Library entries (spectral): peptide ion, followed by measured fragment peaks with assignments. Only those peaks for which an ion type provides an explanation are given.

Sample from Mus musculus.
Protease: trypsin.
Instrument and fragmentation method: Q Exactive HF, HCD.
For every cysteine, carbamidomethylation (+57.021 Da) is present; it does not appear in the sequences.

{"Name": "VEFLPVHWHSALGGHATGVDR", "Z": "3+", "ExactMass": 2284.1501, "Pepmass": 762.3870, "MZ": [229.117, 376.186, 201.123, 898.947, 1277.631, 120.081, 869.419, 1140.572, 175.118, 618.320, 334.187, 800.887, 324.144, 1463.709, 982.503, 547.280, 1053.547, 266.124, 732.357, 639.320, 277.117, 1029.024, 378.192, 296.151, 520.261, 889.945, 657.319, 812.396, 446.235], "RelativeIntensity": [100, 46, 44, 39, 32, 32, 28, 24, 24, 19, 19, 19, 17, 16, 13, 13, 12, 11, 9, 8, 8, 8, 8, 8, 7, 7, 7, 7, 7], "ion": ["b2+", "b3+", "a2+", "y17++", "y13+", "immonium F", "y9+", "y12+", "y1+", "y6+", "internal-PVH", "y15++", "internal-HW", "y14+", "y10+", "y5+", "y11+", "internal-GHA", "y14++", "y13++", "internal-EF", "y19++", "y7++", "internal-HW-CO", "internal-PVHW", "y17-H2O++", "internal-PVHWH", "y8+", "y4+"]}
Certainty: confident

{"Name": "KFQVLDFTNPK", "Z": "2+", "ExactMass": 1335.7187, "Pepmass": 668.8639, "MZ": [129.102, 244.165, 120.081, 147.112, 834.430, 226.154, 933.497, 721.346, 341.182, 606.323, 1075.569, 1208.625, 358.209, 1061.553, 130.086, 1044.537], "RelativeIntensity": [100, 96, 55, 22, 20, 20, 17, 16, 15, 14, 13, 12, 12, 11, 11, 9], "ion": ["y1-H2O+", "y2+", "immonium F", "y1+", "y7+", "y2-H2O+", "y8+", "y6+", "y3-NH3+", "y5+", "b9-H2O+", "y10+", "y3+", "y9+", "y1-NH3+", "y9-NH3+"]}
Certainty: confident